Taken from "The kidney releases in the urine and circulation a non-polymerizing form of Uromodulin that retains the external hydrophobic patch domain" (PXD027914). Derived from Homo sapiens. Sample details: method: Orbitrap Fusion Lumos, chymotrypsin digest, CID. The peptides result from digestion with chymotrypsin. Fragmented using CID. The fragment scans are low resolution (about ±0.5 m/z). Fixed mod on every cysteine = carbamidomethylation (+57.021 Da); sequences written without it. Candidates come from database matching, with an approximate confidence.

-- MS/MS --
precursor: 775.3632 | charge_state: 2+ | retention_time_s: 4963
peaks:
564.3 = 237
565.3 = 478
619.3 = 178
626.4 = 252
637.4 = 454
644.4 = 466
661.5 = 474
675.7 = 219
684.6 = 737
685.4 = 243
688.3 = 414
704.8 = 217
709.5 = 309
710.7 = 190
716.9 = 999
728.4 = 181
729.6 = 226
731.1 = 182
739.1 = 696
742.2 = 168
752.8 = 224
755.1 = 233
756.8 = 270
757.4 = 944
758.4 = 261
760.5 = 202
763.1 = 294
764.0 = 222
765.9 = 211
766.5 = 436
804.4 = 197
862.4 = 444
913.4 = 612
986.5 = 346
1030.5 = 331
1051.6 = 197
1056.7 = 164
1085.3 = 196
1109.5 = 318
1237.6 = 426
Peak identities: b8 (913.4); y5 (637.4); y7 (862.4); prec-H2O^2 (766.5); b11 (1237.6); b6 (688.3); y9 (1030.5); b10 (1109.5); y5-H2O (619.3)
Interpretation: YVPCPAPQPVQMY
Confidence: 0.90
Competing matches: n/a
Mods: only the fixed ones | Elemental formula: C71H104N16O19S2 | Error: +0.9 ppm | Explained intensity: 26% | From protein: Keratinocyte proline-rich protein (KPRP, Q5T749) | Measured neutral mass: 1548.712 Da | Termini: one end was not made by the enzyme